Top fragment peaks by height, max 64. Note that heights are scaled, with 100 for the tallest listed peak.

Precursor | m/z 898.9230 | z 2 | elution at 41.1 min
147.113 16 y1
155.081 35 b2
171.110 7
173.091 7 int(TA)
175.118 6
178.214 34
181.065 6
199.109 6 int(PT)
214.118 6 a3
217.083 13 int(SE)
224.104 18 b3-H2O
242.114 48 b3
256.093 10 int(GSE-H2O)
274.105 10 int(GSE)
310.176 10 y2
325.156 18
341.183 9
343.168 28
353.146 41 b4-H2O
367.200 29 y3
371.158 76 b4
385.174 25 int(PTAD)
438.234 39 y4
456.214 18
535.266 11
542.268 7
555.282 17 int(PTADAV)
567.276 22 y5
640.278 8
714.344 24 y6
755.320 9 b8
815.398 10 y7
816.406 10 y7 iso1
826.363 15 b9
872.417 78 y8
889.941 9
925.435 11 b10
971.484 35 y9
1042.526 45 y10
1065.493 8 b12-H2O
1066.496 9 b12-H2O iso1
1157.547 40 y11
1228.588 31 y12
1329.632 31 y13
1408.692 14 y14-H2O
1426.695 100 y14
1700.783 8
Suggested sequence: PGSEPTADAVGTFEAGYK
Estimated confidence: high
Mods: none
Elemental formula: C79H117N19O29
Calculated mass: 1795.8265 Da
Bonds covered: 16 of 17
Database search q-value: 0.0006
Neutral mass: 1795.831 Da
Specificity: one end was not made by the enzyme

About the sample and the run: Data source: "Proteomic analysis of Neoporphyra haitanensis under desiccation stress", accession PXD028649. The sample originates from Pyropia haitanensis. Recorded for this sample: material: thalli; treatment: desiccation to 5% relative water content. The sample was digested using trypsin. Spectra were recorded on Orbitrap Fusion Lumos using HCD fragmentation.